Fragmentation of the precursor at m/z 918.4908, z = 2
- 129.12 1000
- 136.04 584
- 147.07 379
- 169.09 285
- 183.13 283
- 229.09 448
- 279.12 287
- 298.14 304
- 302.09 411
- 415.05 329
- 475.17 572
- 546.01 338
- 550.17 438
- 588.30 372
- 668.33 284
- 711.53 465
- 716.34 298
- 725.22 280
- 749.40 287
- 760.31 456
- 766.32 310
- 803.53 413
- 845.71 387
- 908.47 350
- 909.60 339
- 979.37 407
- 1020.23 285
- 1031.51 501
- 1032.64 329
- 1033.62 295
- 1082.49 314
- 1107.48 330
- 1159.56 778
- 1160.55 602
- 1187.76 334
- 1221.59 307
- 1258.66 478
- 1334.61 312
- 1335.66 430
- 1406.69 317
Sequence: IGEDYVKDLSQLSQLK (prob. 99%)
Explained intensity: 49%
Bond coverage: 10 of 15
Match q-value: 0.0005
Protein match: Alpha-1,4 glucan phosphorylase (XELAEV_18041207mg, A0A974H5A8)
Protein positions: 508-523
Taxon: Xenopus laevis
Observed mass: 1834.967 Da
Order not shown by the fragments: I1-D4, D8-L9, Q14-L15
Matched peaks: {"y_1-H2O": 129.12, "Imm-Y": 136.04, "y_1": 147.07, "b_4": 415.05, "y_4": 475.17, "a_5": 550.17, "y_5": 588.30, "y_12(2+)": 711.53, "y_6": 716.34, "b_13(2+)": 725.22, "y_7": 803.53, "y_9": 1031.51, "y_9 13C": 1032.64, "y_10": 1159.56, "y_10 13C": 1160.55, "y_11": 1258.66}

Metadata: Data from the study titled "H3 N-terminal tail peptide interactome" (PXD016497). Derived from Xenopus laevis. Sample conditions: material: egg extract; extract: biotinylated H3.3 N-terminal tail peptide pull-down, streptavidin beads. The digesting enzyme was trypsin. How were the spectra acquired? On Orbitrap Fusion, using HCD. MS2 resolution: low (0.5 m/z tolerance).